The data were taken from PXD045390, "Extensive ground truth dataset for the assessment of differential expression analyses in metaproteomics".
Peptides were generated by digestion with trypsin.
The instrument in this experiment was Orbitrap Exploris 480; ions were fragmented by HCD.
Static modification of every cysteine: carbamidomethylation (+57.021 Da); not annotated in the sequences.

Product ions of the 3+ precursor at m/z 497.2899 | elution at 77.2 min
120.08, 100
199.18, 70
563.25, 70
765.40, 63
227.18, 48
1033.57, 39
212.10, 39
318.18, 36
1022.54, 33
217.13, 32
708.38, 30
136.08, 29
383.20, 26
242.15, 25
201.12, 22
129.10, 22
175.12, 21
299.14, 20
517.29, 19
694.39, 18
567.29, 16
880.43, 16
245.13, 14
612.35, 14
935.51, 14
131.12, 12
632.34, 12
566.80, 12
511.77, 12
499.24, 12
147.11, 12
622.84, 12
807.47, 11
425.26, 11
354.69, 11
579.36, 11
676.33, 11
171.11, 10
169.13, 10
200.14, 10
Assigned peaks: 175.12: y1, 199.18: a2, 227.18: b2, 354.69: y6 2+, 383.20: y7 2+, 425.26: y3, 511.77: y10 2+, 566.80: y11-H2O 2+, 567.29: y11-NH3 2+, 632.34: y12 2+, 708.38: y6, 765.40: y7, 935.51: y9, 1022.54: y10
Peptide call: LLLQSGIGPADHLR, 99%
PTMs: none | Cleavages seen: 7 of 13 | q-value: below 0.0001
Likely also present: LGFLPGDM[Oxidation]K (2+), giving 147.11: y1, 171.11: b2, 318.18: b3, 563.25: y5, 676.33: y6, 880.43: y8